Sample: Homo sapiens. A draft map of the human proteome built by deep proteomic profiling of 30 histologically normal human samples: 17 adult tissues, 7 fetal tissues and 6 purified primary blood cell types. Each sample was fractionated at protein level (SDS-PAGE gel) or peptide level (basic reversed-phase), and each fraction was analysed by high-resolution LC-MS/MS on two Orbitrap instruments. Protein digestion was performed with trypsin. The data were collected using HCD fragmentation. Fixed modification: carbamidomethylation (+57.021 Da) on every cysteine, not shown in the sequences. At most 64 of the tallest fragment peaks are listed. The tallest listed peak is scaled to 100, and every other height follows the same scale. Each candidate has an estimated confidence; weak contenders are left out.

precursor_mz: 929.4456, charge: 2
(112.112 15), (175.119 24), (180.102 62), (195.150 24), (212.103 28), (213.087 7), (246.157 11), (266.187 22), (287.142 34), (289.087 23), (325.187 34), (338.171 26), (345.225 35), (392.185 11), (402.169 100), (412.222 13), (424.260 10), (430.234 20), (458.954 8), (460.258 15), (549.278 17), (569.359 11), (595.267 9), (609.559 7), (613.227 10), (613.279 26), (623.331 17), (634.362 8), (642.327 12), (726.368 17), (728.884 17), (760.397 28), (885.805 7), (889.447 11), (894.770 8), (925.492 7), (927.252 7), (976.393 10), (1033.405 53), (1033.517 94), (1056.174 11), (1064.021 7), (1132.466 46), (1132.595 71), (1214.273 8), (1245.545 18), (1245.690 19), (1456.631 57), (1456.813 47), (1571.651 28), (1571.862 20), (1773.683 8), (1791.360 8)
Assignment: [+42.0106]-IMDPNIVGSEHYDVAR (0.90)
PTMs: acetylation on the N-terminus
Calculated mass: 1856.8727 Da
Precursor mass error: +2.1 ppm
Explained intensity: 18%
Protein match: ATP synthase F(1) complex subunit beta, mitochondrial (ATP5F1B, P06576)
Position in protein: 407-422
Order not fixed by the main ion series: I1-M2, P4-Y12
Fragment annotation: 175.119 -> y1, 246.157 -> y2, 287.142 -> b2, 345.225 -> y3, 402.169 -> b3, 460.258 -> y4